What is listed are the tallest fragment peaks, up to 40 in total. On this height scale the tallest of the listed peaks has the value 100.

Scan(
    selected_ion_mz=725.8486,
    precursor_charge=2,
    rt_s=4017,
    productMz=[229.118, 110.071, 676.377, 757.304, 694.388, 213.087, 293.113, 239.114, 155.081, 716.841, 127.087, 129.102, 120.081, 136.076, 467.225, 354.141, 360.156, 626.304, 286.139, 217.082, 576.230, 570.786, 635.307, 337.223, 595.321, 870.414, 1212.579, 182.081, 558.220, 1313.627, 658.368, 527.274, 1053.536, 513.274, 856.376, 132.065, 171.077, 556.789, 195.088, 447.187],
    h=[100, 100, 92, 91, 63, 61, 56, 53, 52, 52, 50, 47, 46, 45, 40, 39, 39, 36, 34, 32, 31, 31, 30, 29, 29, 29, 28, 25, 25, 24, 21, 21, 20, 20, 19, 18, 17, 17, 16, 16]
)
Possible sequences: {"HTDIKVPDFSEY": 0.99}
Precursor mass error: +3.5 ppm
Intensity explained: 76%
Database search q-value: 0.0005
Order not fixed by the main ion series: P7-F9
Explained peaks:
mz,ion
182.08,y1 +Y
757.30,y6
856.38,y7 +V
1212.58,y10 +DIK
1313.63,y11 +T
239.11,b2 +HT
354.14,b3 +D
467.23,b4 +I
595.32,b5 +K
694.39,b6 +V
1053.54,b9 +PDF
527.27,b9++
570.79,b10++ +S
635.31,b11++ +E
293.11,y2-H2O
676.38,b6-H2O
626.30,b11-H2O++
716.84,p-H2O++
213.09,int(PD)
217.08,int(TD)
229.12,int(DI)
360.16,int(PDF)
447.19,int(PDFS)
576.23,int(PDFSE)
110.07,Imm-H
120.08,Imm-F
136.08,Imm-Y

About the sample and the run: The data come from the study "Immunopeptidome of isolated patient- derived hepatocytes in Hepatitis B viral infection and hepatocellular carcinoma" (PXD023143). The sample originates from Homo sapiens. Sample details: extract: HLA-I bound peptides (immunoprecipitation). Proteolytic digestion was not part of the sample preparation. Acquisition: HCD on Orbitrap Fusion Lumos.